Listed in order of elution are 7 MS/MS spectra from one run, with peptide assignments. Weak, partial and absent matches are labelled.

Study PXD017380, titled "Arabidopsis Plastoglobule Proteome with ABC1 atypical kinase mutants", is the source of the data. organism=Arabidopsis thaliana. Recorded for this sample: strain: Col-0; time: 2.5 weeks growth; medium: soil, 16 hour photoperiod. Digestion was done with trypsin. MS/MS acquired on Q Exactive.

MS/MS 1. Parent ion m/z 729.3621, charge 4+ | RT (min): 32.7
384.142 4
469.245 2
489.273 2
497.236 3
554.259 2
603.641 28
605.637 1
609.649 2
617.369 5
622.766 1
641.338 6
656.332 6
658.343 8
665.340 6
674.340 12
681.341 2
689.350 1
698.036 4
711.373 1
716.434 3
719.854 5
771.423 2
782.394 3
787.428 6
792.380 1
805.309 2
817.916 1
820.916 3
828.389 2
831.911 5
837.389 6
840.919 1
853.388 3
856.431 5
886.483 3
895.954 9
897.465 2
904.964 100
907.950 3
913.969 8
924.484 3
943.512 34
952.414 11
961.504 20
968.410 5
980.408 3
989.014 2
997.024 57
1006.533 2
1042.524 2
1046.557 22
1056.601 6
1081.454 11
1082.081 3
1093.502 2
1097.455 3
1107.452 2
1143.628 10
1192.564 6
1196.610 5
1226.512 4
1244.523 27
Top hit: GGSTGYDNAVALPAGGRGD(-h2o)EEELVKENVK, probability 25%
Fragment annotation: 489.273 -> y4 | 603.641 -> y17^3 | 617.369 -> y5 | 641.338 -> y18^3 | 698.036 -> y20^3 | 716.434 -> y6 | 792.380 -> b18-H2O^2 | 805.309 -> b9-H2O | 820.916 -> y15^2 | 856.431 -> y16^2 | 895.954 -> y17-H2O^2 | 904.964 -> y17^2 | 961.504 -> y18^2 | 997.024 -> y19^2 | 1046.557 -> y20^2 | 1082.081 -> y21^2 | 1196.610 -> y23^2

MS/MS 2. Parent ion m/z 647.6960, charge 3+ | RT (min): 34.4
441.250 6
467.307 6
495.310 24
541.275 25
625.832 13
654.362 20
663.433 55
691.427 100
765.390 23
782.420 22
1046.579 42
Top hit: AGRPIPVPNSGIQISQLGH, probability 90%
Calculated monoisotopic mass: 1940.0592 Da | Peptide ends: one end was not made by the enzyme
Fragment annotation: 495.310 -> b5 | 541.275 -> y5 | 625.832 -> y12^2 | 654.362 -> y6 | 663.433 -> a7 | 691.427 -> b7 | 765.390 -> y7-NH3 | 782.420 -> y7 | 1046.579 -> b11

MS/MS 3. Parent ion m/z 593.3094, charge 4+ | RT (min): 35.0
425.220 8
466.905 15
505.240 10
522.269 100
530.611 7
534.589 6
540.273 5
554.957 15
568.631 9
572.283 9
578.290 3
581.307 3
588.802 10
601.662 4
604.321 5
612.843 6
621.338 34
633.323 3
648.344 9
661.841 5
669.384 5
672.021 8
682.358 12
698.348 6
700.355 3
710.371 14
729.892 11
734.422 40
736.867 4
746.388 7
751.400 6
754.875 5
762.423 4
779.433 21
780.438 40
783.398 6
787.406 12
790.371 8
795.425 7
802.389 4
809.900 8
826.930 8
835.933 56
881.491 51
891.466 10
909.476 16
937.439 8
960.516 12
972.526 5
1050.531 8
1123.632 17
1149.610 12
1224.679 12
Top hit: QLDASGKPDSFTGK(cam)FLVPSYR, probability 75%
Fragment annotation: 425.220 -> y3 | 505.240 -> y4-NH3 | 522.269 -> y4 | 588.802 -> precursor-H2O^4 | 612.843 -> y10^2 | 621.338 -> y5 | 648.344 -> y17^3 | 672.021 -> y18^3 | 682.358 -> b7-H2O | 729.892 -> y12^2 | 734.422 -> y6 | 787.406 -> y13^2 | 809.900 -> b15-H2O^2 | 826.930 -> y14-H2O^2 | 835.933 -> y14^2 | 881.491 -> y7 | 891.466 -> y15-NH3^2 | 1123.632 -> y9 | 1224.679 -> y10

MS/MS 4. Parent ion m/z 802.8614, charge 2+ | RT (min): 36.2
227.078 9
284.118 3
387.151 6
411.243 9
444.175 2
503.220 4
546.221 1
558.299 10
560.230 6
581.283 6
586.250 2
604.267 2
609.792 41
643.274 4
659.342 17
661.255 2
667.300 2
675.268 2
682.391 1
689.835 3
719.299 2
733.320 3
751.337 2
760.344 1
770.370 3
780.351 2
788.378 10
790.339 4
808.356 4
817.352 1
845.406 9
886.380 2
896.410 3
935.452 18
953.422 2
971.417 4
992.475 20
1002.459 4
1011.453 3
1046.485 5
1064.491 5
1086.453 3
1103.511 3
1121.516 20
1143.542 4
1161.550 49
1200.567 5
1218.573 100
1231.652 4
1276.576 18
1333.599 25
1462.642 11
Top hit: AAEDPE(cam)FETFYTK, probability 55%; or AAED(cam)PEFETFYTK, probability 5%; or AAEDPEFE(cam)TFYTK, probability 5%
Fragment annotation, taking the likeliest candidate: 387.151 -> b4 | 546.221 -> int(DPE(cam)F) | 558.299 -> y4 | 609.792 -> y9^2 | 659.342 -> y5 | 667.300 -> y10^2 | 770.370 -> y6-H2O | 788.378 -> y6 | 808.356 -> int(PE(cam)FETF) | 817.352 -> b7 | 935.452 -> y7 | 1103.511 -> y8-H2O | 1121.516 -> y8 | 1200.567 -> y9-H2O | 1218.573 -> y9 | 1333.599 -> y10 | 1462.642 -> y11

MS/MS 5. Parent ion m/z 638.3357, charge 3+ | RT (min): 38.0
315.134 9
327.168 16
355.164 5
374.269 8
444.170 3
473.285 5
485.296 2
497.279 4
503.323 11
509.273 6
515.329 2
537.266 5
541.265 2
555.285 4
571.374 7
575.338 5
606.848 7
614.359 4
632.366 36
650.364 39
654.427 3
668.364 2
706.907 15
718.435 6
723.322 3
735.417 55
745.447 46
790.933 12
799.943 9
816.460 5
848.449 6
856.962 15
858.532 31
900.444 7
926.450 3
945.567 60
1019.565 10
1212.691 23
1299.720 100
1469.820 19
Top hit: AENEGLSD(-h2o)GLSLIEEVKK, probability 85%
Calculated monoisotopic mass: 1911.9789 Da
Fragment annotation: 315.134 -> b3 | 355.164 -> int(GLSD(-h2o)) | 444.170 -> b4 | 473.285 -> y8^2 | 503.323 -> y4 | 606.848 -> y11^2 | 614.359 -> y5-H2O | 632.366 -> y5 | 650.364 -> y12^2 | 706.907 -> y13^2 | 735.417 -> y14^2 | 745.447 -> y6 | 790.933 -> y15-H2O^2 | 799.943 -> y15^2 | 848.449 -> y16-NH3^2 | 856.962 -> y16^2 | 858.532 -> y7 | 945.567 -> y8 | 1212.691 -> y11 | 1299.720 -> y12 | 1469.820 -> y14

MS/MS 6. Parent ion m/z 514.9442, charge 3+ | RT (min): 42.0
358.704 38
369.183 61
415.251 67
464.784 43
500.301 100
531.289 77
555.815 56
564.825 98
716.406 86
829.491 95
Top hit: EGDIEAVLK(cam)DIAGR, probability 40%
Fragment annotation: 358.704 -> y6^2 | 415.251 -> y7^2 | 464.784 -> y8^2 | 500.301 -> y9^2 | 531.289 -> y5 | 555.815 -> y10-H2O^2 | 564.825 -> y10^2 | 716.406 -> y6 | 829.491 -> y7

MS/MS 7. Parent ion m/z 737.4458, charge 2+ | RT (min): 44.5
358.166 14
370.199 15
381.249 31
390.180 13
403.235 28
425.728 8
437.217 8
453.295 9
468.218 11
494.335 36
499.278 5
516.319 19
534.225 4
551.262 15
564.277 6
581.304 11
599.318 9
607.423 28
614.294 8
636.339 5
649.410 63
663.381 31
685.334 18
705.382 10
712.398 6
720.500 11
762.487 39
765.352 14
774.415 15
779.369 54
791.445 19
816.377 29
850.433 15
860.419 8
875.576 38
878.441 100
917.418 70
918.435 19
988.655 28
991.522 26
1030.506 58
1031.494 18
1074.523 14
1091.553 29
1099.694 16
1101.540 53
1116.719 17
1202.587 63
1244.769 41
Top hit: TQGAQLILPVALLH, probability 90%
Calculated monoisotopic mass: 1472.8715 Da | Peptide ends: one end was not made by the enzyme
Fragment annotation: 358.166 -> b4 | 381.249 -> int(LPVA) | 468.218 -> b5-H2O | 494.335 -> int(PVALL) | 581.304 -> b6-H2O | 599.318 -> b6 | 649.410 -> y6 | 712.398 -> b7 | 762.487 -> y7 | 875.576 -> y8 | 988.655 -> y9 | 1099.694 -> y10-NH3 | 1116.719 -> y10 | 1244.769 -> y12